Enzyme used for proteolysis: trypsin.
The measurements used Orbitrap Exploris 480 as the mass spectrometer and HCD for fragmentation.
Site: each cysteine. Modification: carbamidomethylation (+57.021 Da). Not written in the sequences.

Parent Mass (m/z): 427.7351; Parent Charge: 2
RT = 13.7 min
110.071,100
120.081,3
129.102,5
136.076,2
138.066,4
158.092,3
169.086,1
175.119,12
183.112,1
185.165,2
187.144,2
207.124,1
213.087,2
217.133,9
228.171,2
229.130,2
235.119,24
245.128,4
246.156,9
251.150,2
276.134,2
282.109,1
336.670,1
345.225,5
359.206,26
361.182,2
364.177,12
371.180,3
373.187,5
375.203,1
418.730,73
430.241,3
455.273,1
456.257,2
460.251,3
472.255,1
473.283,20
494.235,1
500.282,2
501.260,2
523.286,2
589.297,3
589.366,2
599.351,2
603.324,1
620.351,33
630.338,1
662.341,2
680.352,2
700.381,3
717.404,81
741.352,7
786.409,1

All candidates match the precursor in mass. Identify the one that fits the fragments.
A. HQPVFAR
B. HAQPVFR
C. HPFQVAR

The answer is HPFQVAR, option C. Series b and y, matched ions: 5 for A, 4 for B and 9 for C.

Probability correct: 0.99
Fragment assignments: 110.071 (immonium H), 120.081 (immonium F), 158.092 (y(1)-NH3), 175.119 (y(1)), 207.124 (a(2)), 217.133 (internal PF-CO), 229.130 (y(2)-NH3), 235.119 (b(2)), 245.128 (internal PF), 246.156 (y(2)), 276.134 (internal FQ), 345.225 (y(3)), 359.206 (y(6)++), 364.177 (b(3)-H2O), 373.187 (internal PFQ), 375.203 (internal FQV), 418.730 (prec-H2O++), 455.273 (y(4)-H2O), 456.257 (y(4)-NH3), 472.255 (internal PFQV), 473.283 (y(4)), 603.324 (y(5)-NH3), 620.351 (y(5)), 662.341 (b(6)-H2O), 680.352 (b(6)), 700.381 (y(6)-NH3), 717.404 (y(6))